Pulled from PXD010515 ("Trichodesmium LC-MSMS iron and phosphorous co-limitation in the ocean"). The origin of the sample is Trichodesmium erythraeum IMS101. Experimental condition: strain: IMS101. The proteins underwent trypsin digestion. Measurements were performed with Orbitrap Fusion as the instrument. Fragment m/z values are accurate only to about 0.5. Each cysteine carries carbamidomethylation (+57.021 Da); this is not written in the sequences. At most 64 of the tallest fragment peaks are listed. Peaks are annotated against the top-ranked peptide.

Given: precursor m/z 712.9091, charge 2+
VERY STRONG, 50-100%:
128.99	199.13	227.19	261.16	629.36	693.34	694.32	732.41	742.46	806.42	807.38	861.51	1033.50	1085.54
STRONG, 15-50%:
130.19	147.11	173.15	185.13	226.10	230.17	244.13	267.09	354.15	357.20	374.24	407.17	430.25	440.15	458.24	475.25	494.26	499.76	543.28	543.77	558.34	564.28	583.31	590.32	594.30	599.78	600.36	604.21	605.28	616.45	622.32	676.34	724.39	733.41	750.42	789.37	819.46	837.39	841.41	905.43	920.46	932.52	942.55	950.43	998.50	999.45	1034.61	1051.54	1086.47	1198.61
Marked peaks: 147.11 is y1 +K | 261.16 is y2 +N | 374.24 is y3 +L | 475.25 is y4 +T | 732.41 is y7 +GSI | 861.51 is y8 +E | 998.50 is y9 +H | 499.76 is y9^2 | 1085.54 is y10 +S | 543.28 is y10^2 | 1198.61 is y11 +L | 599.78 is y11^2 | 227.19 is b2 +LL | 564.28 is b5 +LSH | 693.34 is b6 +E | 750.42 is b7 +G | 837.39 is b8 +S | 950.43 is b9 +I | 1051.54 is b10 +T | 244.13 is y2-NH3 | 357.20 is y3-NH3 | 458.24 is y4-NH3 | 819.46 is b8-H2O | 932.52 is b9-H2O | 1033.50 is b10-H2O | 199.13 is a2 | 694.32 is b6+i | 733.41 is y7+i | 1034.61 is b10-H2O+i | 1086.47 is y10+i
Peptide call: LLLSHEGSITLNK
Confidence in the match: firm
Modifications: none; Monoisotopic mass: 1423.8035 Da; Precursor error: +0.1 ppm; Matched intensity: 53%; Backbone bonds with an ion: 11 of 12; Stretches of unproven order: none